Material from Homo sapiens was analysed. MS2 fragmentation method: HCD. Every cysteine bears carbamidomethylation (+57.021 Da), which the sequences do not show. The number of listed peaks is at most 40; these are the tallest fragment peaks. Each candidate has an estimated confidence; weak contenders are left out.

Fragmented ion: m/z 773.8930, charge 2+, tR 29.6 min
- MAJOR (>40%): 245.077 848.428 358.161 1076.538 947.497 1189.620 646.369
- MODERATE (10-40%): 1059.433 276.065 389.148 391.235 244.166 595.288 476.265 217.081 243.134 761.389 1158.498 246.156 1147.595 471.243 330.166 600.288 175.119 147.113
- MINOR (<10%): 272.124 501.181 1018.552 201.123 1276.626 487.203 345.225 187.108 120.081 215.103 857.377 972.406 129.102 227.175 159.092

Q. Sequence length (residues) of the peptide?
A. The peptide is 14 residues long.

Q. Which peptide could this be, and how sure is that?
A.
1. DEILEVSDGIMVAR - firm

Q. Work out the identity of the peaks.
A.
* 175.119 = y1+
* 187.108 = internal-VS
* 217.081 = a2+
* 227.175 = internal-IL
* 243.134 = internal-EI
* 245.077 = b2+
* 246.156 = y2+
* 330.166 = a3+
* 345.225 = y3+
* 358.161 = b3+
* 471.243 = b4+
* 476.265 = y4+
* 600.288 = b5+
* 646.369 = y6+
* 848.428 = y8+
* 947.497 = y9+
* 1076.538 = y10+
* 1189.620 = y11+
Further peaks fit a co-eluting peptide: CDLVSDFDGFSER (2+), giving b2+ 276.065, b3+ 389.148, y5+ 595.288, y7+ 857.377, y8+ 972.406, y9+ 1059.433, y10+ 1158.498